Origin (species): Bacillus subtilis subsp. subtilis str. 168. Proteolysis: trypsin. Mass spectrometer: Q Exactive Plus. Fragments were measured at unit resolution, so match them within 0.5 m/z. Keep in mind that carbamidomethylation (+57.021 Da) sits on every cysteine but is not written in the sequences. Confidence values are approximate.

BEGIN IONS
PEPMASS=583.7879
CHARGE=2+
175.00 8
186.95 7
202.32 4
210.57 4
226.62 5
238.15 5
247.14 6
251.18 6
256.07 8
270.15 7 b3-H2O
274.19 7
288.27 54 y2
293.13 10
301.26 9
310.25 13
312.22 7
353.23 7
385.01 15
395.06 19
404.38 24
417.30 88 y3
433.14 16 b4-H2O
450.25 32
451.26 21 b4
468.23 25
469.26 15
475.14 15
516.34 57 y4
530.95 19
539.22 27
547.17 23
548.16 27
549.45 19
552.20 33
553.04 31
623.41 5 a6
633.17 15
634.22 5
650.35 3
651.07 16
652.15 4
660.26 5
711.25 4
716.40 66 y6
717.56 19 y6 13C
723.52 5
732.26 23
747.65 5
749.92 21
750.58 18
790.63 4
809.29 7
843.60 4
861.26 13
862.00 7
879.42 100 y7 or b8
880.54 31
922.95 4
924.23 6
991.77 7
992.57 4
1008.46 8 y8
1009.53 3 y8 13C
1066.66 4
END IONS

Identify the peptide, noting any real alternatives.
TGEYEAVELR
Match confidence: firm

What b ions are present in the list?
b4.

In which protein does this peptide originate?
Enolase (eno, P37869), residues 43 to 52.

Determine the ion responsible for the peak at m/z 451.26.
m/z: 451.26 | Ion: b4 | Description: the first 4 residues (TGEY), charge 1+

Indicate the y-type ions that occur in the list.
y2, y3, y4, y6 and y8.